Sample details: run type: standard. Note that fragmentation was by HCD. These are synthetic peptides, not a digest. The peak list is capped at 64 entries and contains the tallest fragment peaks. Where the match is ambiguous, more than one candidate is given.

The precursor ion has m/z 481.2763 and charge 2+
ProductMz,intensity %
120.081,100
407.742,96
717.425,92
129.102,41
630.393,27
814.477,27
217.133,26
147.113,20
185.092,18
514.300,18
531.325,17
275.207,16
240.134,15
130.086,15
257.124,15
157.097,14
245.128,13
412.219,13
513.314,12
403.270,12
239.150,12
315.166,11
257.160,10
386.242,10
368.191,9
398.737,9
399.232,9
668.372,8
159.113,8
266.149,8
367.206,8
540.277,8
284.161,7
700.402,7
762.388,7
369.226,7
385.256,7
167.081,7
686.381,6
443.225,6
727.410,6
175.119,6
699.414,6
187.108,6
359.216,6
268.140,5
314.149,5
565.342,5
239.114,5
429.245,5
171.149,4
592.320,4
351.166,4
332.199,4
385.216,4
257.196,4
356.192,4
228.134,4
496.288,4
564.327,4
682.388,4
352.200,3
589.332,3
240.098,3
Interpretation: FPSVQQKK
Estimated probability: 99%
PTMs: none; Formula: C44H72N12O12; Calculated monoisotopic mass: 960.5393 Da; Error: -1.3 ppm; Observed mass: 960.538 Da
Annotation:
| m/z | ion |
|---|---|
| 147.113 | y1 +K |
| 275.207 | y2 +K |
| 403.270 | y3 +Q |
| 531.325 | y4 +Q |
| 630.393 | y5 +V |
| 717.425 | y6 +S |
| 359.216 | y6²⁺ |
| 814.477 | y7 +P |
| 407.742 | y7²⁺ |
| 245.128 | b2 +FP |
| 129.102 | y1-H2O |
| 130.086 | y1-NH3 |
| 257.196 | y2-H2O |
| 385.256 | y3-H2O |
| 386.242 | y3-NH3 |
| 513.314 | y4-H2O |
| 514.300 | y4-NH3 |
| 699.414 | y6-H2O |
| 700.402 | y6-NH3 |
| 398.737 | y7-H2O²⁺ |
| 399.232 | y7-NH3²⁺ |
| 314.149 | b3-H2O |
| 217.133 | a2 |
| 157.097 | int. PS-CO |
| 159.113 | int. SV-CO |
| 167.081 | int. PS-H2O |
| 185.092 | int. PS |
| 187.108 | int. SV |
| 228.134 | int. VQ |
| 257.124 | int. QQ |
| 257.160 | int. QK |
| 266.149 | int. PSV-H2O |
| 284.161 | int. PSV |
| 315.166 | int. SVQ |
| 356.192 | int. VQQ |
| 412.219 | int. PSVQ |
| 443.225 | int. SVQQ |
| 540.277 | int. PSVQQ |
| 668.372 | int. PSVQQK |
| 120.081 | imm. F |